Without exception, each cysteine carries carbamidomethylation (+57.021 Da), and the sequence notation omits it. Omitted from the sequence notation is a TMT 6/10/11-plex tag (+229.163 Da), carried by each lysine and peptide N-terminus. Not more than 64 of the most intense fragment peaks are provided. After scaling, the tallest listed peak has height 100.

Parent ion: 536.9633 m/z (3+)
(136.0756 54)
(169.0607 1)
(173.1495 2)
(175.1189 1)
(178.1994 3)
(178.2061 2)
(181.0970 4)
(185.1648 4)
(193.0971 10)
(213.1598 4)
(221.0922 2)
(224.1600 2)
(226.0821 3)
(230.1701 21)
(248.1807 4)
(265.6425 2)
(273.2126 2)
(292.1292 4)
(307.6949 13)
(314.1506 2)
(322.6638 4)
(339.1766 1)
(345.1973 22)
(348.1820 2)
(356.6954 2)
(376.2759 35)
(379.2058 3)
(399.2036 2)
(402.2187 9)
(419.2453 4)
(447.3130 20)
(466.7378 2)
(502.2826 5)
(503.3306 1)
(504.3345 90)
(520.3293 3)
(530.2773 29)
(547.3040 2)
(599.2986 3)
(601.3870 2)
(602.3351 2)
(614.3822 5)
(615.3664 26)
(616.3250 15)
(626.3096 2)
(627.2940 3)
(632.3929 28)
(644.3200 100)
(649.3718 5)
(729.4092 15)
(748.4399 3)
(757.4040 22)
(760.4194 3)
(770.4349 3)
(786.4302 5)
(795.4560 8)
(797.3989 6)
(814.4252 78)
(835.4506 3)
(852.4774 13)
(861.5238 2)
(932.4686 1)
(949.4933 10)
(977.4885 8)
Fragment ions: y1 +K at 376.2759, y2 +A at 447.3130, y2^2+ at 224.1600, b1 +D at 345.1973, b3 +RL at 614.3822, b3^2+ at 307.6949, y7-H2O at 977.4885, intact tag at 230.1701
Candidate peptides: {"DRLAQSDM[Oxidation]AK": "85%"}
Formula: C61[13C]8H119N17[15N]2O22S; Theoretical neutral mass: 1607.8707 Da; Mass error: -1.6 ppm; Explained intensity: 17%; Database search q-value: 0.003; From protein: Nuclear pore complex protein Nup98-Nup96 (Nup98, Q6PFD9); Position in protein: 1739-1748; Organism: Mus musculus

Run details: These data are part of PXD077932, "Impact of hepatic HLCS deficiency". Sample species: Mus musculus. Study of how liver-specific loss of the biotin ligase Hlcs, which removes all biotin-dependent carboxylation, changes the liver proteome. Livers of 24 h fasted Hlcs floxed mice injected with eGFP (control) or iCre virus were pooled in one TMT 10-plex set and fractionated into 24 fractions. Protease for the digest: trypsin. Instrument: Orbitrap Fusion Lumos, HCD.